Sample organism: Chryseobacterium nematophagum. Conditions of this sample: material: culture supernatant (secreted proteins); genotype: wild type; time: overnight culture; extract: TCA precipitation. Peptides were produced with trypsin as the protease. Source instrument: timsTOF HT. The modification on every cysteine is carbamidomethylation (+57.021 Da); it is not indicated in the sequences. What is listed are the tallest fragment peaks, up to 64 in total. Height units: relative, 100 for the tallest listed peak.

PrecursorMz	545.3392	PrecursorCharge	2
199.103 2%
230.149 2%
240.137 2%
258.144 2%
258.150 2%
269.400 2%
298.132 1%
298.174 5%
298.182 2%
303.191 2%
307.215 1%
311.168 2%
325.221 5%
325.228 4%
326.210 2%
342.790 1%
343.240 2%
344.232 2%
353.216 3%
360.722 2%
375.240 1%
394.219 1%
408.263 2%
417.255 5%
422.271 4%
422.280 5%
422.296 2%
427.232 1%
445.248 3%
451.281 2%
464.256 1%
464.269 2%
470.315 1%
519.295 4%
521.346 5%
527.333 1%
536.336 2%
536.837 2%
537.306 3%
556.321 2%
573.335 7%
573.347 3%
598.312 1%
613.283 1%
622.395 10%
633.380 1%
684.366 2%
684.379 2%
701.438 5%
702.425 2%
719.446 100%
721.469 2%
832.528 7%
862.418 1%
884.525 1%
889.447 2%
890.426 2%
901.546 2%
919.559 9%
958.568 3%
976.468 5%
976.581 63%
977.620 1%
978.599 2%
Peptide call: IGSLPTVFKK (almost certain)
Precursor error: +4.1 ppm; Matched intensity: 73%; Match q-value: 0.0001; Neutral mass: 1088.664 Da
Ion assignments: 230.15 (a3), 240.14 (b3-H2O), 258.14 (b3), 298.17 (internal SLP), 303.19 (y5-NH3++), 353.22 (b4-H2O), 375.24 (internal VFK), 422.28 (y3), 445.25 (internal PTVF), 451.28 (y8-H2O++), 521.35 (y4), 536.34 (precursor-H2O++), 536.84 (precursor-H2O++ 13C), 573.34 (internal PTVFK), 622.40 (y5), 701.44 (y6-H2O), 702.43 (y6-NH3), 719.45 (y6), 832.53 (y7), 901.55 (y8-H2O), 919.56 (y8), 958.57 (y9-H2O), 976.58 (y9)